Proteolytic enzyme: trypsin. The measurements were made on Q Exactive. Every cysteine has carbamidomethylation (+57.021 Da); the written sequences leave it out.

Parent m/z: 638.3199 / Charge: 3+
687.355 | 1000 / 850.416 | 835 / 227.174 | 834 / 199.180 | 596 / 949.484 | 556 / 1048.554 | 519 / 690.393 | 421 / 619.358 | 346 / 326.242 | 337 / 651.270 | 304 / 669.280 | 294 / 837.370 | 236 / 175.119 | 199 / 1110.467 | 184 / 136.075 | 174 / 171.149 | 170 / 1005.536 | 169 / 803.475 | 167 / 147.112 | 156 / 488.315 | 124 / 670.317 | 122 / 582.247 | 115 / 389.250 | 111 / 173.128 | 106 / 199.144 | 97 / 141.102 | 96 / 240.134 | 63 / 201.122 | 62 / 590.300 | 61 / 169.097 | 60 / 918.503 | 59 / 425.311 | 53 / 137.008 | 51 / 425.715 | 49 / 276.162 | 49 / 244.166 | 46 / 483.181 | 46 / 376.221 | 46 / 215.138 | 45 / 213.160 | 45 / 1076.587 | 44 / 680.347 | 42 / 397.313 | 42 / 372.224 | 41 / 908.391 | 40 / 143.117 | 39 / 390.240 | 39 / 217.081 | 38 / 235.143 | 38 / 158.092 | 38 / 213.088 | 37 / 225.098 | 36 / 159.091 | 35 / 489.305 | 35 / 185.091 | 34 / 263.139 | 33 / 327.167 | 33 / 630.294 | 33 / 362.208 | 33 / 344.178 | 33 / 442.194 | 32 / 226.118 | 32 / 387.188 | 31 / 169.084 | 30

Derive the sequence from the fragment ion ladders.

The precursor has m/z 638.3199 and charge 3+, which gives a neutral mass of 1911.938 Da.

y-ion ladder, read starting at the C-terminus, from H2O plus a proton (19.018):
y1 175.119: +156.101 = R
y2 276.162: +101.043 = T
y3 389.250: +113.088 = L/I
y4 488.315: +99.065 = V
y5 619.358: +131.043 = M
y6 690.393: +71.035 = A
y7 803.475: +113.082 = L/I
y8 918.503: +115.028 = D
y9 1005.536: +87.033 = S
y10 1076.587: +71.051 = A
From the last y ion up to MH+: 836.36 = a gap (residues unknown)

b ladder as read from the N-terminus, with a proton (1.007) as the base:
b2 225.098: +224.091 = possibly H + S
b4 483.181: +258.083 = perhaps E + E
b5 582.247: +99.066 = V
b6 669.280: +87.033 = S
b8 837.370: +168.090 = possibly A + P
b? 1110.467: +273.097 = possibly C(+57.02) + L/I, or S + W

The steps fix (224.091 Da)(258.083 Da)VS(168.090 Da)ASDLAMVLTR, where a mass stands for residues that they leave open. Mass does not tell L from I, so L stands for either.

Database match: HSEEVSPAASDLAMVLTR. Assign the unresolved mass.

HS accounts for the 224.091 gap (calc. 224.091).
EE accounts for the 258.083 gap (calc. 258.085).
PA accounts for the 168.090 gap (calc. 168.090).
Calculated mass 1911.936 Da; observed 1911.938 Da.

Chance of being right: 0.99
Matched peaks: 158.092 is y1-NH3, 175.119 is y1, 225.098 is b2, 240.134 is internal PAA, 276.162 is y2, 327.167 is internal SPAA, 372.224 is y3-NH3, 387.188 is internal ASDL, 389.250 is y3, 442.194 is internal PAASD, 483.181 is b4, 488.315 is y4, 582.247 is b5, 619.358 is y5, 651.270 is b6-H2O, 669.280 is b6, 690.393 is y6, 803.475 is y7, 837.370 is b8, 918.503 is y8, 1005.536 is y9, 1076.587 is y10, 1110.467 is b11
Another precursor seems to contribute: LLVVYPWTQR (2+), giving 227.174 is b2, 326.242 is b3, 425.311 is b4, 590.300 is y4, 687.355 is y5, 850.416 is y6, 949.484 is y7, 1048.554 is y8